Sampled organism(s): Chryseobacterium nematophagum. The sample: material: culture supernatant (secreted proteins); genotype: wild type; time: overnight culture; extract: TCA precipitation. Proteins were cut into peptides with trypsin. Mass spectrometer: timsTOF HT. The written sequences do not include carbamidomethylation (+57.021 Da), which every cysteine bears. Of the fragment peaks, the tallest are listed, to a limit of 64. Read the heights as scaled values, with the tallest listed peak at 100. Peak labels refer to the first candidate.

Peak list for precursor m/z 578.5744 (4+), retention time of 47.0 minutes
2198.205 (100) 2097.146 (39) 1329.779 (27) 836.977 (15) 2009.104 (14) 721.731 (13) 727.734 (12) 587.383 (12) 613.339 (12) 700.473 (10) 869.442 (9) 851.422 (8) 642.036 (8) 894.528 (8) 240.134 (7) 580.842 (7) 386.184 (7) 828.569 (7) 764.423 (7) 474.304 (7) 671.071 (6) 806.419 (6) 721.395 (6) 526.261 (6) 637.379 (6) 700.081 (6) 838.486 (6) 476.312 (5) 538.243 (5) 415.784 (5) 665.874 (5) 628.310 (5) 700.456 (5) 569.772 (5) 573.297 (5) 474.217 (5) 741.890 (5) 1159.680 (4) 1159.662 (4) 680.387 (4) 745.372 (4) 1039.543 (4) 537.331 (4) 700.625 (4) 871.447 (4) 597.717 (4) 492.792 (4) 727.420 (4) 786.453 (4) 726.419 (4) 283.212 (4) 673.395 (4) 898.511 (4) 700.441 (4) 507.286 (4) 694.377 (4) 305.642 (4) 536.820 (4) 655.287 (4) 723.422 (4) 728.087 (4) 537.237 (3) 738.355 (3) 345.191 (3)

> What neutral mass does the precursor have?
Using (m/z − 1.00728) × 4, the mass is 2310.268 Da.

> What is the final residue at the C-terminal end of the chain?
Residue: arginine (R).

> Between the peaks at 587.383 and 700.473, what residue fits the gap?
The spacing comes out at 113.090. That corresponds to leucine or isoleucine (L/I), residue mass 113.084.

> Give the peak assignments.
474.304: y4+, 587.383: y5+, 700.473: y6+, 828.569: y7+, 536.820: y9++, 1159.662: y10+, 1329.779: y12+, 786.453: y14++, 836.977: y15++, 2097.146: y19+, 2198.205: y20+, 526.261: b5+, 869.442: b8+, 1039.543: b10+, 806.419: b15++, 613.339: b17+++, 851.422: b8-H2O+

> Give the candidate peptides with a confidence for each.
ITSSHLTELGLSDQ[Deamidated]KILSIVR
Reliability: fairly high, 95%
Next best: -

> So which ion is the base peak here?
That's y20+ at m/z 2198.205, in other words the last 20 residues (TSSHLTELGLSDQKILSIVR), charge 1+.